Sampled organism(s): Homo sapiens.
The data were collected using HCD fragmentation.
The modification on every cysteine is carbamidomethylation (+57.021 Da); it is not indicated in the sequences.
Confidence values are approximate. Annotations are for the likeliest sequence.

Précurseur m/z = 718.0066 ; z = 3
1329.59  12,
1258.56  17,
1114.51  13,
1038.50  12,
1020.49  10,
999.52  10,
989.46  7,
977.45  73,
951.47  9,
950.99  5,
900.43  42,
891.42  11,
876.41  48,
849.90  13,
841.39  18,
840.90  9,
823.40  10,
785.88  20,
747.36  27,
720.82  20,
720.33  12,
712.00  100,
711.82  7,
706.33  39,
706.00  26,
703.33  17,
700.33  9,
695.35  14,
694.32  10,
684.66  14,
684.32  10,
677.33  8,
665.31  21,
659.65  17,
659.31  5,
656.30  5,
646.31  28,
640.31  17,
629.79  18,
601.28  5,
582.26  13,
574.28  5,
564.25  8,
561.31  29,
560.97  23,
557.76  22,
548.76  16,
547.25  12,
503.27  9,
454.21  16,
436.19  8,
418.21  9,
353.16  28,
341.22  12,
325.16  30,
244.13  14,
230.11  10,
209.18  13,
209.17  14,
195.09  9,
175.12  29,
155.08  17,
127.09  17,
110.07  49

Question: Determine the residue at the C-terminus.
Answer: R (arginine).

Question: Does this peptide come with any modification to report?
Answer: Nope.

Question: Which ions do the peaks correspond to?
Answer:
175.12	y_1 +R
418.21	y_3 +QD
547.25	y_4 +E
646.31	y_5 +V
747.36	y_6 +T
876.41	y_7 +E
977.45	y_8 +T
1114.51	y_9 +H
557.76	y_9++
601.28	y_10++ +S
1258.56	y_11 +G
629.79	y_11++
1329.59	y_12 +A
665.31	y_12++
785.88	y_14++ +IQ
849.90	y_15++ +Q
900.43	y_16++ +T
684.32	y_19+++ +GGH
353.16	b_4
454.21	b_5 +T
582.26	b_6 +Q
695.35	b_7 +I
823.40	b_8 +Q
951.47	b_10 +AG
1038.50	b_11 +S
703.33	b_14++ +HTE
989.46	b_19++
548.76	y_9-H2O++
656.30	y_12-H2O++
720.33	y_13-H2O++
720.82	y_13-NH3++
840.90	y_15-H2O++
841.39	y_15-NH3++
891.42	y_16-H2O++
436.19	b_5-H2O
564.25	b_6-H2O
677.33	b_7-H2O
1020.49	b_11-H2O
694.32	b_14-H2O++
325.16	a_4
712.00	p-H2O+++
195.09	internal GH
230.11	internal TQ
110.07	imm(H)
684.66	y_19+++ iso1

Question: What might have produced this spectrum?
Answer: TGGHTQIQAGSHTETVEQDR [very high]